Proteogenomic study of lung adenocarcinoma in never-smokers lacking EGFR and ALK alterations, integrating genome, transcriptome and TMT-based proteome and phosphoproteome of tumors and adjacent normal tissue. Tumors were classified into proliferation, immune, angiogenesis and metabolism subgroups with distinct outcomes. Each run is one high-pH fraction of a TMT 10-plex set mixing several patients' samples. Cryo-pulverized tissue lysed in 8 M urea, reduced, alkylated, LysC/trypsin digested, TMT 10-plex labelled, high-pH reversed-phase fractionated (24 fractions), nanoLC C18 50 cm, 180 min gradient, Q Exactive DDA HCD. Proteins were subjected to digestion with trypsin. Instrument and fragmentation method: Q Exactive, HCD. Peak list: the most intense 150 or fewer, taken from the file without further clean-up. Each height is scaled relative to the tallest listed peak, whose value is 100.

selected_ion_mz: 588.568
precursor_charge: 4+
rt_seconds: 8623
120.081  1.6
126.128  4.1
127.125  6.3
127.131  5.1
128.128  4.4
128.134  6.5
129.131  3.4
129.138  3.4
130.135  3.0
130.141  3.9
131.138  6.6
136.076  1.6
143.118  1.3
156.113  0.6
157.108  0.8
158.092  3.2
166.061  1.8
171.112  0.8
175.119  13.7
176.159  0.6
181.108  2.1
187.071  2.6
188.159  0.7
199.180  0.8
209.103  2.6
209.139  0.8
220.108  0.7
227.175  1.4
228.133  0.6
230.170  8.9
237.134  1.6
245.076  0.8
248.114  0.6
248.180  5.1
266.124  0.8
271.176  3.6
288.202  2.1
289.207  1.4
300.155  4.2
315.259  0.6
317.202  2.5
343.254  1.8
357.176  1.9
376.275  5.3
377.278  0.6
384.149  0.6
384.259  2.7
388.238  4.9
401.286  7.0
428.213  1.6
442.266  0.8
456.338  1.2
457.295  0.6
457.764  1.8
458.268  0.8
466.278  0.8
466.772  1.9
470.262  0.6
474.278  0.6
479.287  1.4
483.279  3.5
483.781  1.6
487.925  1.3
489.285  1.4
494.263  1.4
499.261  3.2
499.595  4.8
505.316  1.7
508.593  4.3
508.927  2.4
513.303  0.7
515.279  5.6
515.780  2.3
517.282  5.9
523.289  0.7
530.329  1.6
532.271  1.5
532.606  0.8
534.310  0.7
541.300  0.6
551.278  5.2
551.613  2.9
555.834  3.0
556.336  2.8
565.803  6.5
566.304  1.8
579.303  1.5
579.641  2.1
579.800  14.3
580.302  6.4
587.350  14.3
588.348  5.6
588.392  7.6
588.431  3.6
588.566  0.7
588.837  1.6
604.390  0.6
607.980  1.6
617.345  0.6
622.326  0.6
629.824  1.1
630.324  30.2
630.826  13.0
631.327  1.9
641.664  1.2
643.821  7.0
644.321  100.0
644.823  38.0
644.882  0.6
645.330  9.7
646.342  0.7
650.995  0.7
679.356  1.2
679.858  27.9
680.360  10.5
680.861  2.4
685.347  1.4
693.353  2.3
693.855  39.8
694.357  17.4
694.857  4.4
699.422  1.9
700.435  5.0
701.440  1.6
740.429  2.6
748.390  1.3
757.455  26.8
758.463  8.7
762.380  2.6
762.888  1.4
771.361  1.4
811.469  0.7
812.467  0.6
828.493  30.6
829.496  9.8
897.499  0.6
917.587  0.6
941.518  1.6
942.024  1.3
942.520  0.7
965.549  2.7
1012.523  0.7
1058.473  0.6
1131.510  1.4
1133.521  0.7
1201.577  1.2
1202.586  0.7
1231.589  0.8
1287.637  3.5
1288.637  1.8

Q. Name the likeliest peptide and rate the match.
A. [+229.1629]-SAEQLRDEEVHAGLGELLR, 99%

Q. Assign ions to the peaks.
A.
m/z 175.119: y1
m/z 288.202: y2
m/z 401.286: y3
m/z 530.329: y4
m/z 700.435: y6
m/z 757.455: y7
m/z 828.493: y8
m/z 965.549: y9
m/z 483.279: y9++
m/z 317.202: b1
m/z 388.238: b2
m/z 517.282: b3
m/z 457.764: b6++
m/z 515.279: b7++
m/z 579.800: b8++
m/z 1287.637: b9
m/z 644.321: b9++
m/z 693.855: b10++
m/z 762.380: b11++
m/z 508.593: b11+++
m/z 532.271: b12+++
m/z 551.278: b13+++
m/z 607.980: b15+++
m/z 650.995: b16+++
m/z 157.108: y1-H2O
m/z 158.092: y1-NH3
m/z 271.176: y2-NH3
m/z 384.259: y3-NH3
m/z 513.303: y4-NH3
m/z 740.429: y7-NH3
m/z 811.469: y8-NH3
m/z 474.278: y9-H2O++
m/z 897.499: b6-NH3
m/z 1012.523: b7-NH3
m/z 685.347: b10-NH3++
m/z 489.285: a3
m/z 588.566: precursor++++
m/z 143.118: int. GL-CO
m/z 171.112: int. GL
m/z 181.108: int. HA-CO
m/z 187.071: int. GE
m/z 199.180: int. LL-CO
m/z 209.103: int. HA
m/z 209.139: int. VH-CO
m/z 227.175: int. LL
m/z 228.133: int. GLG
m/z 237.134: int. VH
m/z 245.076: int. DE
m/z 266.124: int. HAG
m/z 300.155: int. LGE
m/z 357.176: int. GLGE
m/z 230.170: tag ion
m/z 126.128: reporter
m/z 127.125: reporter
m/z 127.131: reporter
m/z 128.128: reporter
m/z 128.134: reporter
m/z 129.131: reporter
m/z 129.138: reporter
m/z 130.135: reporter
m/z 130.141: reporter
m/z 131.138: reporter
m/z 458.268: b6++ iso1
m/z 483.781: y9++ iso1
m/z 508.927: b11+++ iso1
m/z 515.780: b7++ iso1
m/z 532.606: b12+++ iso1
m/z 551.613: b13+++ iso1
m/z 580.302: b8++ iso1
m/z 644.823: b9++ iso1
m/z 645.330: b9++ iso2
m/z 694.357: b10++ iso1
m/z 694.857: b10++ iso2
m/z 701.440: y6 iso1
m/z 758.463: y7 iso1
m/z 762.888: b11++ iso1
m/z 812.467: y8-NH3 iso1
m/z 829.496: y8 iso1
m/z 1288.637: b9 iso1

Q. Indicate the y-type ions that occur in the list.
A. y1, y2, y3, y4, y6, y7, y8 and y9.

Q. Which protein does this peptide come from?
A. Serpin H1 (SERPINH1, P50454), residues 98 to 116.

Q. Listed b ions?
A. b1, b2, b3, b6, b7, b8, b9, b10, b11, b12, b13, b15 and b16.